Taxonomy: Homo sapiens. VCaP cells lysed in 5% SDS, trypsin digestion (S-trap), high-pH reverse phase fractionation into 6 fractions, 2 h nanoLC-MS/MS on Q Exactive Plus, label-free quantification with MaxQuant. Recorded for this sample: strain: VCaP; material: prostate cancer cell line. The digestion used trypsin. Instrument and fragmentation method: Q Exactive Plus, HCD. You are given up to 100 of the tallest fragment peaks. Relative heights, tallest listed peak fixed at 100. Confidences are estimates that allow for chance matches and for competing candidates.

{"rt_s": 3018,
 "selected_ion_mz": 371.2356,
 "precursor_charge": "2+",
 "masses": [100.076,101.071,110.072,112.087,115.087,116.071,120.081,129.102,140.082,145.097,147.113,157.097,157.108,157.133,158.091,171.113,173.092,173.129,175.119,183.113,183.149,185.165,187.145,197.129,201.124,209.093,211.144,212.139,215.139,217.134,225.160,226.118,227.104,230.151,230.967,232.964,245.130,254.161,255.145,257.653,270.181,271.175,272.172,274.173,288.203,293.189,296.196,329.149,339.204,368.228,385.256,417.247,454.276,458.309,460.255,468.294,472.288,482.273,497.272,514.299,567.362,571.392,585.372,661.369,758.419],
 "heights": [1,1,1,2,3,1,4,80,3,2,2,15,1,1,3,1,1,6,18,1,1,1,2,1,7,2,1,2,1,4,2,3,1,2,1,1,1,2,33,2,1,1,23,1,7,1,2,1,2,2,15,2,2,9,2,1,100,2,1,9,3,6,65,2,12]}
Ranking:
  GVISIPR, probability 0.75
Matched peaks:
| m/z | ion |
|---|---|
| 112.087 | immonium R-NH3 |
| 129.102 | a2 |
| 157.097 | b2 |
| 157.108 | y1-H2O |
| 158.091 | y1-NH3 |
| 173.129 | IS-CO internal |
| 175.119 | y1 |
| 183.113 | IS-H2O internal |
| 183.149 | IP-CO internal |
| 201.124 | IS internal |
| 211.144 | IP internal |
| 254.161 | y2-H2O |
| 255.145 | y2-NH3 |
| 270.181 | b3 |
| 272.172 | y2 |
| 293.189 | y5++ |
| 339.204 | b4-H2O |
| 368.228 | y3-NH3 |
| 385.256 | y3 |
| 454.276 | y4-H2O |
| 472.288 | y4 |
| 567.362 | y5-H2O |
| 585.372 | y5 |
Apparently also in the isolation window: LDKPFPELR, charge 3, m/z 372.21; its peaks: y2 288.203, y3 417.247, y4 514.299, y5 661.369, y6 758.419